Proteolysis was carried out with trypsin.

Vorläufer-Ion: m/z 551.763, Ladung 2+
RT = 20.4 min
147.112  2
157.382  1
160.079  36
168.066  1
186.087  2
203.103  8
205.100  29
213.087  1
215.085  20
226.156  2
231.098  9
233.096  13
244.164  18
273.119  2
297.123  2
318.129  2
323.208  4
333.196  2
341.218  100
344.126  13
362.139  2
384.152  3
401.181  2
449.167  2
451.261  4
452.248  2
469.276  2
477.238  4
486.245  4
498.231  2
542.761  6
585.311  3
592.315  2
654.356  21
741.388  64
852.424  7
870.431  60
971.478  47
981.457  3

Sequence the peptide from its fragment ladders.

The precursor at m/z 551.763, charge 2+, has a neutral mass of 1101.511 Da.

y series | from C-terminus | start H2O + H+ (19.018):
y1 147.112: +128.094 = K
y2 244.164: +97.052 = P
y3 341.218: +97.054 = P
y4 469.276: +128.058 = Q
y6 654.356: +185.080 = maybe A + N, or G + Q; order not shown
y7 741.388: +87.032 = S
y8 870.431: +129.043 = E
y9 971.478: +101.047 = T
From the final y ion to the whole peptide (MH+): 131.04 = M

Stepping through the b ions from the N-terminus, beginning from a proton (1.007):
b2 233.096: +232.089 = maybe M + T; order not shown
b3 362.139: +129.043 = E
b4 449.167: +87.028 = S

What the steps support is MTES[gap 185.080]QPPK; they leave the rest open.

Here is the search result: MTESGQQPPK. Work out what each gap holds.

- GQ: calculated 185.080, observed 185.080
Its calculated mass is 1101.512 Da, and the precursor gives 1101.511.

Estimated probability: 0.99
Peak identities: 147.11 = y1+ | 186.09 = int. GQ | 203.10 = int. TE-CO | 205.10 = a2+ | 213.09 = int. TE-H2O | 215.09 = b2-H2O+ | 226.16 = y2-H2O+ | 231.10 = int. TE | 233.10 = b2+ | 244.16 = y2+ | 273.12 = int. SGQ | 318.13 = int. TES | 323.21 = y3-H2O+ | 341.22 = y3+ | 344.13 = b3-H2O+ | 362.14 = b3+ | 401.18 = int. SGQQ | 449.17 = b4+ | 452.25 = y4-NH3+ | 469.28 = y4+ | 477.24 = y9-H2O++ | 486.25 = y9++ | 542.76 = p-H2O++ | 654.36 = y6+ | 741.39 = y7+ | 852.42 = y8-H2O+ | 870.43 = y8+ | 971.48 = y9+